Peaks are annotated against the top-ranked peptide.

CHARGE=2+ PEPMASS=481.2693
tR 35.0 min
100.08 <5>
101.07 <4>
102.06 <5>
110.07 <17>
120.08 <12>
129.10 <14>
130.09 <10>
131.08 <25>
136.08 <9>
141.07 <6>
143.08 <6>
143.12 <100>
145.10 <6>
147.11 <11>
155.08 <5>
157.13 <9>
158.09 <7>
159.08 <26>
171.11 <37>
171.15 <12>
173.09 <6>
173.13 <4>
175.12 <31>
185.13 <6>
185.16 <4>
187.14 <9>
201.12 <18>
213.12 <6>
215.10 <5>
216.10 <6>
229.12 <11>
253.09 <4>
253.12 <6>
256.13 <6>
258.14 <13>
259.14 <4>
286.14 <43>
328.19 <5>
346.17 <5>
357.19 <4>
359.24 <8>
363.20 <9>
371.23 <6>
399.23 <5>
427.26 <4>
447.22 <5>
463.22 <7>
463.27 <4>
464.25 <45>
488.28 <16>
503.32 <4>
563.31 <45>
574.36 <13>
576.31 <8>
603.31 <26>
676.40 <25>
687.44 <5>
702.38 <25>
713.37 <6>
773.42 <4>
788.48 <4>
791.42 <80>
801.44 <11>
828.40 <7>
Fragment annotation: y1 +R at 175.12, y3 +ST at 363.20, y4 +T at 464.25, y5 +V at 563.31, y6 +L at 676.40, y7 +D at 791.42, b2 +AV at 171.11, b3 +D at 286.14, b4 +L at 399.23, y1-NH3 at 158.09, y2-NH3 at 259.14, y3-NH3 at 346.17, y4-NH3 at 447.22, y7-H2O at 773.42, a2 at 143.12, a3 at 258.14, a4 at 371.23, int. VT-CO at 173.13, int. VT at 201.12, int. VD at 215.10, int. DL at 229.12
Peptide matches:
1. AVDLVTSTR	0.99
Modified residues: none; Formula: C40H72N12O15; Calculated monoisotopic mass: 960.5240 Da; Precursor error: +0.0 ppm; Explained intensity: 56%; Source protein: Caper, isoform A (Caper, Q9VM49); Protein positions: 581-589; Protein's organism: Drosophila melanogaster; Neutral mass: 960.524 Da; Peptide ends: one end was not made by the enzyme; Order not fixed by the main ion series: A1-V2, S7-T8

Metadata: Sampled organism(s): Drosophila melanogaster. Protein digestion was performed with trypsin. Instrument: Q Exactive, HCD.